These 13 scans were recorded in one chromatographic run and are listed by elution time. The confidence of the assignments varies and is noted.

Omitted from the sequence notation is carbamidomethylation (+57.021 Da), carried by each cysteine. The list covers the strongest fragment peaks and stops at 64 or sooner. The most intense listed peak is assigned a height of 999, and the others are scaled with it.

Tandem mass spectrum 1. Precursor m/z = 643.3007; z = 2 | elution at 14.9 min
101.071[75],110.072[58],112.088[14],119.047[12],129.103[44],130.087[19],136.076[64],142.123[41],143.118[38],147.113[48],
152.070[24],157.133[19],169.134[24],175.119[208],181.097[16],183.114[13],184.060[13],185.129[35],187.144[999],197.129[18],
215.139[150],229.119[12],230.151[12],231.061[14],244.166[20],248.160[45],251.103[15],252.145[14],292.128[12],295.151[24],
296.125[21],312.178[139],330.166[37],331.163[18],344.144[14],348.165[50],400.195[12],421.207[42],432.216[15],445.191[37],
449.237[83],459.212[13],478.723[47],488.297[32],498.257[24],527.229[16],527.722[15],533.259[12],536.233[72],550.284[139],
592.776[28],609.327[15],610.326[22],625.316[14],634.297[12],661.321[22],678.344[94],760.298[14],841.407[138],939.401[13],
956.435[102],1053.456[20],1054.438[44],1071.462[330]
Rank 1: TIDDYQTHHR [firm]
Formula: C54H80N18O19 | Monoisotopic mass: 1284.5847 Da | Precursor mass error: +1.7 ppm | Bonds covered: 9 of 9 | Taxon: Caenorhabditis elegans
Annotation: 101.071 -> Q immonium, 110.072 -> H immonium, 112.088 -> R-NH3 immonium, 136.076 -> Y immonium, 175.119 -> y1, 187.144 -> a2, 197.129 -> b2-H2O, 215.139 -> b2, 229.119 -> int. ID, 231.061 -> int. DD, 292.128 -> int. YQ, 295.151 -> y2-NH3, 312.178 -> y2, 330.166 -> b3, 331.163 -> y5-NH3++, 344.144 -> int. IDD, 421.207 -> y6++, 445.191 -> b4, 449.237 -> y3, 478.723 -> y7++, 527.229 -> y8-H2O++, 527.722 -> y8-NH3++, 533.259 -> y4-NH3, 536.233 -> y8++, 550.284 -> y4, 592.776 -> y9++, 634.297 -> precursor-H2O++, 661.321 -> y5-NH3, 678.344 -> y5, 841.407 -> y6, 939.401 -> y7-NH3, 956.435 -> y7, 1053.456 -> y8-H2O, 1054.438 -> y8-NH3, 1071.462 -> y8

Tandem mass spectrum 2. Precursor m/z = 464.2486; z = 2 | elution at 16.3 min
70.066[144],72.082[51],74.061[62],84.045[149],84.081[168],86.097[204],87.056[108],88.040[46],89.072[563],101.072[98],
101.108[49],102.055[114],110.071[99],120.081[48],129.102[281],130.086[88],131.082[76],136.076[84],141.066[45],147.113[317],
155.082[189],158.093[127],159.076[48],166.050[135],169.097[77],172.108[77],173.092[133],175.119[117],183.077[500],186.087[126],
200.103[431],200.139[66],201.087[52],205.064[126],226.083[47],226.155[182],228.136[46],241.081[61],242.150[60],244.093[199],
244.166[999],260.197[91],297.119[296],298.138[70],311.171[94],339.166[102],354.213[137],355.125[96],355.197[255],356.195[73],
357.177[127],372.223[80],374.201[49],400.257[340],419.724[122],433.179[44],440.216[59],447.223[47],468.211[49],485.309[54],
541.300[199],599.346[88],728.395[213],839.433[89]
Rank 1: AQENIQPK [firm]
Formula: C39H66N12O14 | Monoisotopic mass: 926.4821 Da | Precursor mass error: +0.5 ppm | Bonds covered: 6 of 7 | Taxon: Caenorhabditis elegans
Annotation: 70.066 -> P immonium, 84.045 -> E-H2O immonium, 84.081 -> K-NH3 immonium, 86.097 -> L/I immonium, 87.056 -> N immonium, 101.072 -> Q immonium, 101.108 -> K immonium, 102.055 -> E immonium, 129.102 -> y1-H2O, 130.086 -> y1-NH3, 147.113 -> y1, 172.108 -> a2, 183.077 -> b2-NH3, 200.103 -> b2, 226.155 -> y2-H2O, 244.166 -> y2, 339.166 -> int. ENI-H2O, 354.213 -> y3-H2O, 355.197 -> y3-NH3, 356.195 -> int. NIQ, 357.177 -> int. ENI, 372.223 -> y3, 419.724 -> y7-H2O++, 485.309 -> y4, 599.346 -> y5, 728.395 -> y6, 839.433 -> y7-NH3

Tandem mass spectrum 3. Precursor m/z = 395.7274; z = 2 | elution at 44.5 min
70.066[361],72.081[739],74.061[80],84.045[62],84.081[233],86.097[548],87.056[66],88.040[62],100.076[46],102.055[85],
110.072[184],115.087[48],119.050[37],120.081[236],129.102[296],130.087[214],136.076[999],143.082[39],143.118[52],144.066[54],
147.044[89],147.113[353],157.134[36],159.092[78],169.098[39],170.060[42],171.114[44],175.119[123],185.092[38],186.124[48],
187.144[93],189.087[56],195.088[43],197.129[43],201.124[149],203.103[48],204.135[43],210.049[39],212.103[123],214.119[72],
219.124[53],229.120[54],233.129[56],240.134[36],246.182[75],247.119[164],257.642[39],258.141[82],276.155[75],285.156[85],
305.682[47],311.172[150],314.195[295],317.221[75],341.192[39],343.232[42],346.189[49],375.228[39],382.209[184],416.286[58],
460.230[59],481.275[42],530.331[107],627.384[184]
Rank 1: YPNVAVK [firm]
Formula: C37H59N9O10 | Monoisotopic mass: 789.4385 Da | Precursor mass error: +2.2 ppm | Bonds covered: 6 of 6 | Taxon: Caenorhabditis elegans
Annotation: 70.066 -> P immonium, 72.081 -> V immonium, 84.081 -> K-NH3 immonium, 87.056 -> N immonium, 129.102 -> y1-H2O, 130.087 -> y1-NH3, 136.076 -> Y immonium, 143.118 -> int. VA-CO, 147.113 -> y1, 171.114 -> int. VA, 186.124 -> int. NV-CO, 212.103 -> int. PN, 214.119 -> int. NV, 233.129 -> a2, 246.182 -> y2, 285.156 -> int. NVA, 305.682 -> y6-NH3++, 311.172 -> int. PNV, 314.195 -> y6++, 317.221 -> y3, 382.209 -> int. PNVA, 416.286 -> y4, 481.275 -> int. PNVAV, 530.331 -> y5, 627.384 -> y6

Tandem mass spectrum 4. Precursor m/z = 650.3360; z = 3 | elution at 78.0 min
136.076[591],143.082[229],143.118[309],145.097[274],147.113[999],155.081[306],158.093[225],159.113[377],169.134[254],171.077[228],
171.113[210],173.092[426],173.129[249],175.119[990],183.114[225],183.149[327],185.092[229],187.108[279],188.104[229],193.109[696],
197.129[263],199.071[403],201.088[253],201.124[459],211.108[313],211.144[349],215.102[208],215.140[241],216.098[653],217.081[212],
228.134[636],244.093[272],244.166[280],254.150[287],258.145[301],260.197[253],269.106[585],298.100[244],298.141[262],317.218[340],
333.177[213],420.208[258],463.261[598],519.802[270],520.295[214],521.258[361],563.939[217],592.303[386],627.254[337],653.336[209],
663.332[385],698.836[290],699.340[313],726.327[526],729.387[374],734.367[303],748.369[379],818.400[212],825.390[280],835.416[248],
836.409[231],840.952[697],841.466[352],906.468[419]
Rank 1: HMAEETVDRVVEVHGLK [good]
Formula: C83H137N25O27S | Monoisotopic mass: 1947.9836 Da | Precursor mass error: +1.3 ppm | Bonds covered: 7 of 16 | Taxon: Caenorhabditis elegans
Annotation: 147.113 -> y1, 159.113 -> y3++, 260.197 -> y2, 269.106 -> b2, 317.218 -> y3, 698.836 -> b12++, 699.340 -> b12++ 13C, 748.369 -> b13++, 836.409 -> b15-H2O++, 840.952 -> y15++, 906.468 -> y16++
Likely interfering peptide: CHDTLVVDTATAAATSGEK, 3+, precursor 649.64. Ions: 333.177 -> y3, 420.208 -> y4, 521.258 -> y5, 627.254 -> b5, 663.332 -> y7, 726.327 -> b6, 734.367 -> y8, 825.390 -> b7, 835.416 -> y9

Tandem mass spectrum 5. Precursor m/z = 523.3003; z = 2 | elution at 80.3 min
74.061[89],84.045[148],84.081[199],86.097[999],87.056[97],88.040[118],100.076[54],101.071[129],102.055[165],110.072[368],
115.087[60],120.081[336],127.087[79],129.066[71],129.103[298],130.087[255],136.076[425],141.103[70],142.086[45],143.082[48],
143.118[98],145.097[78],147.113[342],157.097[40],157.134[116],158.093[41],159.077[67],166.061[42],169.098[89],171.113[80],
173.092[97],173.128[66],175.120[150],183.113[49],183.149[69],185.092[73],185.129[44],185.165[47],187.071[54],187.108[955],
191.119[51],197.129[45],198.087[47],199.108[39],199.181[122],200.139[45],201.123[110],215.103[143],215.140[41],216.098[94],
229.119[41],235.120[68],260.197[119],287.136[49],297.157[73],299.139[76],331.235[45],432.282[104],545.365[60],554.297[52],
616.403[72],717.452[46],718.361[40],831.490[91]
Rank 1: DVNTAITAIK [firm]
Formula: C45H80N12O16 | Monoisotopic mass: 1044.5815 Da | Precursor mass error: +4.3 ppm | Bonds covered: 8 of 9 | Taxon: Caenorhabditis elegans
Annotation: 74.061 -> T immonium, 84.081 -> K-NH3 immonium, 86.097 -> L/I immonium, 87.056 -> N immonium, 88.040 -> a1, 129.103 -> y1-H2O, 130.087 -> y1-NH3, 145.097 -> int. TA-CO, 147.113 -> y1, 157.134 -> int. AI-CO, 173.092 -> int. TA, 185.129 -> int. AI, 187.108 -> a2, 197.129 -> int. IT-H2O, 198.087 -> int. NT-H2O, 215.103 -> b2, 215.140 -> int. IT, 216.098 -> int. NT, 260.197 -> y2, 287.136 -> int. NTA, 331.235 -> y3, 432.282 -> y4, 545.365 -> y5, 616.403 -> y6, 717.452 -> y7, 831.490 -> y8

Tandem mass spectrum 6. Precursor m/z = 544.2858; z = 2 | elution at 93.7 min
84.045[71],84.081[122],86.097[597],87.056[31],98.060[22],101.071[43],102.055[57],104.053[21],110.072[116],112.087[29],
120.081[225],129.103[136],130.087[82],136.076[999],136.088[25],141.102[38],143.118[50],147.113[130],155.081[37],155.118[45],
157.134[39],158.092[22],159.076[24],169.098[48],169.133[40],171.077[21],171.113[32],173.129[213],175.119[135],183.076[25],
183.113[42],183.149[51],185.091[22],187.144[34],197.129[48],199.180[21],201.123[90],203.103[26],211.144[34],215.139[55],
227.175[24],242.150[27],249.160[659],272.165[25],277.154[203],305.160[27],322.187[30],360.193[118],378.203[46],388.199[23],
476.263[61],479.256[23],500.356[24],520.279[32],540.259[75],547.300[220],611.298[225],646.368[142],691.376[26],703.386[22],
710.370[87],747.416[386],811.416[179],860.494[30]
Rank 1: YLTVAAM[Oxidation]FR [firm]
Formula: C50H78N12O13S | Monoisotopic mass: 1086.5532 Da | Precursor mass error: +3.5 ppm | Bonds covered: 6 of 8
Annotation: 86.097 -> L/I immonium, 104.053 -> M immonium, 112.087 -> R-NH3 immonium, 120.081 -> F immonium, 136.076 -> Y immonium, 143.118 -> int. VA-CO, 158.092 -> y1-NH3, 171.113 -> int. VA, 173.129 -> int. TV-CO, 175.119 -> y1, 183.113 -> int. TV-H2O, 187.144 -> int. LT-CO, 197.129 -> int. LT-H2O, 201.123 -> int. TV, 215.139 -> int. LT, 242.150 -> int. VAA, 249.160 -> a2, 277.154 -> b2, 305.160 -> y2-NH3, 322.187 -> y2, 360.193 -> b3-H2O, 378.203 -> b3, 476.263 -> y4-CH4SO, 540.259 -> y4, 547.300 -> y5-CH4SO, 611.298 -> y5, 646.368 -> y6-CH4SO, 710.370 -> y6, 747.416 -> y7-CH4SO, 811.416 -> y7, 860.494 -> y8-CH4SO

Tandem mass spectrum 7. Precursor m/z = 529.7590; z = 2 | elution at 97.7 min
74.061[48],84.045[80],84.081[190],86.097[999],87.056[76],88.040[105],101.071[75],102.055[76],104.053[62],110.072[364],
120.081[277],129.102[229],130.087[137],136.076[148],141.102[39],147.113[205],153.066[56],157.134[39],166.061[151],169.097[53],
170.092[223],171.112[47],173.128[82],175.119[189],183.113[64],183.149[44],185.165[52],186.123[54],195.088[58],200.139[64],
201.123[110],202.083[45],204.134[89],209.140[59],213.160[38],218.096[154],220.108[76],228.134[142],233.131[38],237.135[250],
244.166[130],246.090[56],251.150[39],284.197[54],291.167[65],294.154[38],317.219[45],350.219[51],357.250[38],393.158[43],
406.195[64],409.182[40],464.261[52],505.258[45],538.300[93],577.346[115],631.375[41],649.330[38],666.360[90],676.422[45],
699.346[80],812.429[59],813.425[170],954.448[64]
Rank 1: NMFQSLYR [good]
Formula: C47H71N13O13S | Monoisotopic mass: 1057.5015 Da | Precursor mass error: +1.8 ppm | Bonds covered: 4 of 7 | Taxon: Caenorhabditis elegans
Annotation: 84.045 -> Q-NH3 immonium, 86.097 -> L/I immonium, 87.056 -> a1, 101.071 -> Q immonium, 104.053 -> M immonium, 120.081 -> F immonium, 136.076 -> Y immonium, 175.119 -> y1, 218.096 -> a2, 246.090 -> b2, 393.158 -> b3, 538.300 -> y4, 649.330 -> y5-NH3, 666.360 -> y5, 813.425 -> y6

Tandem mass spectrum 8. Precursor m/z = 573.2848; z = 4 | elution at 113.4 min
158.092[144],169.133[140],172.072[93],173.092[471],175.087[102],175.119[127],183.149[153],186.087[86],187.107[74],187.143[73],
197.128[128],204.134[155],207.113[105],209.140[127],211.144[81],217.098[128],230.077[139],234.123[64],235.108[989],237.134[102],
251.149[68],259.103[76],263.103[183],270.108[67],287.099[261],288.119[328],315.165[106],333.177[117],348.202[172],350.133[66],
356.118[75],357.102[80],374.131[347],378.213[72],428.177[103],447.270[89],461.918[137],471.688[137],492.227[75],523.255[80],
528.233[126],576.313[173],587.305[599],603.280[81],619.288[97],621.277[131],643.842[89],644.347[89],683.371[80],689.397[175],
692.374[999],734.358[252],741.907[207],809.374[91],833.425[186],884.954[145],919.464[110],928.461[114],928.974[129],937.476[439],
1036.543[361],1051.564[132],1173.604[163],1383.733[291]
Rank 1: TADFSGNDVPLHVSVRFDEGK [firm]
Formula: C100H152N28O34 | Monoisotopic mass: 2289.1026 Da | Precursor mass error: +3.3 ppm | Bonds covered: 12 of 20
Annotation: 169.133 -> int. VP-CO, 172.072 -> int. GN, 173.092 -> b2, 187.107 -> y2-NH3, 197.128 -> int. VP, 204.134 -> y2, 207.113 -> int. FS-CO, 209.140 -> int. HV-CO, 217.098 -> int. FS-H2O, 230.077 -> int. ND, 235.108 -> int. FS, 237.134 -> int. HV, 251.149 -> int. LH, 259.103 -> int. SGN, 263.103 -> int. DF, 270.108 -> b3-H2O, 287.099 -> int. GND, 288.119 -> b3, 315.165 -> y3-H2O, 333.177 -> y3, 348.202 -> int. PLH, 350.133 -> int. DFS, 374.131 -> int. SGND, 447.270 -> int. VPLH, 461.918 -> y12+++, 587.305 -> y10++, 643.842 -> y11++, 644.347 -> y11++ 13C, 683.371 -> y12-H2O++, 692.374 -> y12++, 741.907 -> y13++, 884.954 -> y16++, 919.464 -> y8-H2O, 928.461 -> y17++, 937.476 -> y8, 1036.543 -> y9, 1173.604 -> y10, 1383.733 -> y12
Likely interfering peptide: LPEHVIPVVIEESEK, 3+, precursor 573.32. Ions: 211.144 -> b2, 492.227 -> y4, 576.313 -> b5, 621.277 -> y5, 689.397 -> b6, 734.358 -> y6, 833.425 -> y7

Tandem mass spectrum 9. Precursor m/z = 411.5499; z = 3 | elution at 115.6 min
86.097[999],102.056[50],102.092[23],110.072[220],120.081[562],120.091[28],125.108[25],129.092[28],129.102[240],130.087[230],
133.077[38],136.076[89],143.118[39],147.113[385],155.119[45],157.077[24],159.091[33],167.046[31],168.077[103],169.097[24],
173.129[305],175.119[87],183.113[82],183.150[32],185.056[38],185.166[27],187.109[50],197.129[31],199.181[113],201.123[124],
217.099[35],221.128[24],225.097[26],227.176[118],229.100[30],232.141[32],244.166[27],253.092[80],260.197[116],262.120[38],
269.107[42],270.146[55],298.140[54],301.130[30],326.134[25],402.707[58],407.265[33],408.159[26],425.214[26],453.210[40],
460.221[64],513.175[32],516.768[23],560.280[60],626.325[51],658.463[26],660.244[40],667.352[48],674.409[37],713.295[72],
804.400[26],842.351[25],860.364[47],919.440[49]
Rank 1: LSLDHMEFLK [firm]
Formula: C56H89N13O16S | Monoisotopic mass: 1231.6271 Da | Precursor mass error: +0.6 ppm | Bonds covered: 8 of 9 | Taxon: Caenorhabditis elegans
Annotation: 86.097 -> L/I immonium, 102.056 -> E immonium, 110.072 -> H immonium, 120.081 -> F immonium, 129.102 -> y1-H2O, 130.087 -> y1-NH3, 147.113 -> y1, 173.129 -> a2, 183.113 -> b2-H2O, 201.123 -> b2, 225.097 -> int. DH-CO, 253.092 -> int. DH, 260.197 -> y2, 269.107 -> int. HM, 402.707 -> y6++, 407.265 -> y3, 408.159 -> int. MEF, 453.210 -> int. SLDH, 460.221 -> y7++, 513.175 -> int. DHME, 516.768 -> y8++, 560.280 -> y9++, 667.352 -> y5, 804.400 -> y6, 919.440 -> y7

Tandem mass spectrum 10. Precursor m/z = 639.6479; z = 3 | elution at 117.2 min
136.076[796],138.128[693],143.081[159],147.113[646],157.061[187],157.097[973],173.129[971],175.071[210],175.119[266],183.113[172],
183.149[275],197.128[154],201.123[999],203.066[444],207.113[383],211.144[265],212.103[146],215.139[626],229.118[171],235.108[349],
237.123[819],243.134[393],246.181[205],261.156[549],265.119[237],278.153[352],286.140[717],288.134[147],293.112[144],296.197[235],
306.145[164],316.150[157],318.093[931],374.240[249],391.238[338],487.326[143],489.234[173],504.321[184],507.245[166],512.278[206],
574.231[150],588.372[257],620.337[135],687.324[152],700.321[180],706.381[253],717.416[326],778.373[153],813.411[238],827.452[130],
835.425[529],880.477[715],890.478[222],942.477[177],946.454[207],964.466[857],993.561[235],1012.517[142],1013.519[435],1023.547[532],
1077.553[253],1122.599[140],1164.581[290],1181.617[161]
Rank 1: SDDISFASAPILSHDDVK [good]
Formula: C83H129N21O31 | Monoisotopic mass: 1915.9163 Da | Precursor mass error: +2.9 ppm | Bonds covered: 8 of 17 | Taxon: Caenorhabditis elegans
Annotation: 147.113 -> y1, 175.071 -> a2, 203.066 -> b2, 246.181 -> y2, 318.093 -> b3, 512.278 -> y9++, 700.321 -> y6, 813.411 -> y7, 1023.547 -> y9, 1077.553 -> y10-NH3, 1164.581 -> y11-NH3, 1181.617 -> y11
Likely interfering peptide: GVEIYETLINK, 2+, precursor 639.85. Ions: 157.097 -> b2, 261.156 -> y2, 286.140 -> b3, 374.240 -> y3, 487.326 -> y4, 588.372 -> y5, 717.416 -> y6, 880.477 -> y7, 993.561 -> y8, 1122.599 -> y9

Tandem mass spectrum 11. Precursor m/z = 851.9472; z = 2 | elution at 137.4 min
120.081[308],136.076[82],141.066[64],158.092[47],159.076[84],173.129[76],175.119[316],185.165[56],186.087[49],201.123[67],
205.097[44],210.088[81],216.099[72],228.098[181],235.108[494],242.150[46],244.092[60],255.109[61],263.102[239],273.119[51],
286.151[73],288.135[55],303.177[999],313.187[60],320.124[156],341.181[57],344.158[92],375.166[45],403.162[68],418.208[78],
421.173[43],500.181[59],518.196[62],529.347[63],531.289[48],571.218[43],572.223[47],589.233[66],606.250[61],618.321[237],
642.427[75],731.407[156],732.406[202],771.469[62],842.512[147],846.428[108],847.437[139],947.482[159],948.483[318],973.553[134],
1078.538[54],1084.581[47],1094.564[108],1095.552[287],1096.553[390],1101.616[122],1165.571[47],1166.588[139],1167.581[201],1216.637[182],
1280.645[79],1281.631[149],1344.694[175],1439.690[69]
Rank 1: GTSIQDQMAEIQLIR [firm]
Formula: C71H123N21O25S | Monoisotopic mass: 1701.8720 Da | Precursor mass error: +4.6 ppm | Bonds covered: 10 of 14 | Taxon: Caenorhabditis elegans
Annotation: 141.066 -> b2-H2O, 158.092 -> y1-NH3, 159.076 -> b2, 175.119 -> y1, 228.098 -> b3-H2O, 341.181 -> b4-H2O, 529.347 -> y4, 642.427 -> y5, 771.469 -> y6, 842.512 -> y7, 973.553 -> y8, 1084.581 -> y9-NH3, 1101.616 -> y9, 1216.637 -> y10, 1344.694 -> y11
Likely interfering peptide: DFGTNAFTDISLDQR, 2+, precursor 850.40. Ions: 263.102 -> b2, 303.177 -> y2, 320.124 -> b3, 418.208 -> y3, 421.173 -> b4, 531.289 -> y4, 606.250 -> b6, 618.321 -> y5, 731.407 -> y6, 846.428 -> y7, 947.482 -> y8

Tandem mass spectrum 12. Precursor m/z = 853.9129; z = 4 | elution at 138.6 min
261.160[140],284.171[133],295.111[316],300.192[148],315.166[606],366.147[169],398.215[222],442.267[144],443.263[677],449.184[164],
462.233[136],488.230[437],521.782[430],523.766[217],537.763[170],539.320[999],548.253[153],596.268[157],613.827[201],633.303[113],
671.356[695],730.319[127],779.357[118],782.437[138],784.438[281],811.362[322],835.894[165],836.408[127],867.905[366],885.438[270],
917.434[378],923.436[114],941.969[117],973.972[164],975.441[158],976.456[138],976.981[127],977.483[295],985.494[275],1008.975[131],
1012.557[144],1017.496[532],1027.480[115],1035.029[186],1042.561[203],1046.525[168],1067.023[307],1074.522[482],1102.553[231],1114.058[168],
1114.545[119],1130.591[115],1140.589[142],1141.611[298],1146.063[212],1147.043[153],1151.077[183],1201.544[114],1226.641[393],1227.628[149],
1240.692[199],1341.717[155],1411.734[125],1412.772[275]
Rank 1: SQVFSTAADSQSAVSIVIYEGERPMVM[Oxidation]DNHK [tentative] or SQVFSTAADSQSAVSIVIYEGERPM[Oxidation]VMDNHK [tentative]
Taxon: Caenorhabditis elegans
Annotation (top candidate): 284.171 -> y2, 300.192 -> int. VSI, 315.166 -> b3, 398.215 -> y3, 462.233 -> b4, 779.357 -> y13-CH4SO++, 811.362 -> y13++, 867.905 -> y14++, 885.438 -> y15-CH4SO++, 917.434 -> y15++, 923.436 -> y8-CH4SO, 973.972 -> y16++, 976.456 -> b10-H2O, 985.494 -> y17-CH4SO++, 1008.975 -> y17-NH3++, 1017.496 -> y17++, 1035.029 -> y18-CH4SO++, 1067.023 -> y18++, 1102.553 -> y19++, 1114.058 -> y20-CH4SO++, 1146.063 -> y20++

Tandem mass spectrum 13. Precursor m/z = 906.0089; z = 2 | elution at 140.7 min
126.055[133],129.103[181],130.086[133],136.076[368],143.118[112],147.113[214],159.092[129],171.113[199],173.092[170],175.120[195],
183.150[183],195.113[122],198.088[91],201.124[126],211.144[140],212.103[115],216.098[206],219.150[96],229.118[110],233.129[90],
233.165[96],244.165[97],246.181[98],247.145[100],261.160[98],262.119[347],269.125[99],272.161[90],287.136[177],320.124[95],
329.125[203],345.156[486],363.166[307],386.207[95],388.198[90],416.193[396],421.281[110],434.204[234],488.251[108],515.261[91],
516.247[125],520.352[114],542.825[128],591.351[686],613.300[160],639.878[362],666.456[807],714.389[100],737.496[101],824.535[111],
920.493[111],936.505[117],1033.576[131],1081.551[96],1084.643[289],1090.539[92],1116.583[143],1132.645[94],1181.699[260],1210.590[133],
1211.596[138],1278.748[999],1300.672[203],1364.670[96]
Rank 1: FNTAVPPPYSAPPLLVK [firm]
Formula: C88H135N19O22 | Monoisotopic mass: 1810.0029 Da | Precursor mass error: +0.2 ppm | Bonds covered: 10 of 16 | Taxon: Caenorhabditis elegans
Annotation: 129.103 -> y1-H2O, 130.086 -> y1-NH3, 136.076 -> Y immonium, 143.118 -> int. AV-CO, 147.113 -> y1, 171.113 -> int. AV, 173.092 -> int. TA, 183.150 -> int. PL-CO, 195.113 -> int. PP, 198.088 -> int. NT-H2O, 211.144 -> int. PL, 216.098 -> int. NT, 246.181 -> y2, 262.119 -> b2, 269.125 -> int. NTA-H2O, 272.161 -> int. TAV, 287.136 -> int. NTA, 345.156 -> b3-H2O, 363.166 -> b3, 386.207 -> int. NTAV, 416.193 -> b4-H2O, 421.281 -> int. PPLL, 434.204 -> b4, 515.261 -> b5-H2O, 516.247 -> b5-NH3, 520.352 -> int. PPLLV, 542.825 -> y10++, 591.351 -> y11++, 613.300 -> b6-NH3, 639.878 -> y12++, 666.456 -> y6, 737.496 -> y7, 1084.643 -> y10, 1181.699 -> y11, 1278.748 -> y12

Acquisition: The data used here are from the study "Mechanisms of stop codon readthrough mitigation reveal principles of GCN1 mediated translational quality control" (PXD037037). The study covers Caenorhabditis elegans and Homo sapiens. The protease here was trypsin. Spectra from Q Exactive HF, fragmentation method HCD.